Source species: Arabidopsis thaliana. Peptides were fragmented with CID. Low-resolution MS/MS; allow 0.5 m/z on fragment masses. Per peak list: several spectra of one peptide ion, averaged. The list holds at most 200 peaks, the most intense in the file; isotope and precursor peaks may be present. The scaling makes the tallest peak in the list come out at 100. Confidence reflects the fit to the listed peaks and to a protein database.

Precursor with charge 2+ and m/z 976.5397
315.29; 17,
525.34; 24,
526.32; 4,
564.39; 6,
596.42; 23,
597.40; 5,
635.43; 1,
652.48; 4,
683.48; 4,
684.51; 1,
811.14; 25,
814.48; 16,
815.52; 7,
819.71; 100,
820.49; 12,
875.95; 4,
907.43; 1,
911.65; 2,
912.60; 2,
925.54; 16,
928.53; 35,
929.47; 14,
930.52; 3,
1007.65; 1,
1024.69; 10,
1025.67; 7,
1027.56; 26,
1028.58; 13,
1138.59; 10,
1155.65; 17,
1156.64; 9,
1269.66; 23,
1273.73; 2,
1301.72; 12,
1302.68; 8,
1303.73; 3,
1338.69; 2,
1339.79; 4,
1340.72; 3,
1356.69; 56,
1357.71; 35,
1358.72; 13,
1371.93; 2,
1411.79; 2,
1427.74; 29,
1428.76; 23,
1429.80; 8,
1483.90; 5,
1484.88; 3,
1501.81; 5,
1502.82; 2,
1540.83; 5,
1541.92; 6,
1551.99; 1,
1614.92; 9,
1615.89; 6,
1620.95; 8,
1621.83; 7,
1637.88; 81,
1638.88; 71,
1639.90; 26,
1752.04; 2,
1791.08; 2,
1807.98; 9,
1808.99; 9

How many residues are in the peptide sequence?
16 residues long.

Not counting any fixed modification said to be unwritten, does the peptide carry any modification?
Yes, report an iTRAQ 4-plex tag on the N-terminus.

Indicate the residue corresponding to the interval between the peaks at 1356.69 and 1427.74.
The observed gap, 71.05, agrees with the residue mass of alanine (A), 71.04.

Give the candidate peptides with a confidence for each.
[iTRAQ4plex]-GIPLASNQVNYSLIYR
Estimated confidence: 99%

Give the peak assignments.
819.71 (y14^2), 1637.88 (y14), 1638.88 (y14 isotope), 1356.69 (y11), 1357.71 (y11 isotope), 928.53 (y7), 1427.74 (y12), 1027.56 (y8), 525.34 (b4), 1269.66 (y10), 596.42 (b5), 1428.76 (y12 isotope), 1155.65 (y9), 315.29 (b2), 814.48 (y6), 925.54 (b8), 929.47 (y7 isotope), 1028.58 (y8 isotope), 1301.72 (b11), 1024.69 (b9), 1138.59 (b10 or y9-NH3), 1156.64 (y9 isotope), 1614.92 (b14), 1302.68 (b11 isotope), 1620.95 (y14-NH3), 815.52 (y6 isotope), 1621.83 (y14-NH3 isotope), 1025.67 (b9 isotope), 564.39 (y4), 1541.92 (y13 isotope), 1615.89 (b14 isotope), 1540.83 (y13), 1483.90 (b13-H2O), 597.40 (b5 isotope), 1501.81 (b13), 1339.79 (y11-NH3), 875.95 (y15^2), 683.48 (b6), 526.32 (b4 isotope), 1340.72 (y11-NH3 isotope), 1502.82 (b13 isotope), 1338.69 (y11-H2O), 1007.65 (b9-NH3), 684.51 (b6 isotope)

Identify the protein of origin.
Uncharacterized oxidoreductase At1g06690, chloroplastic (At1g06690, Q94A68), residues 226 to 241.

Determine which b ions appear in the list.
b2, b4, b5, b6, b8, b9, b11, b13 and b14.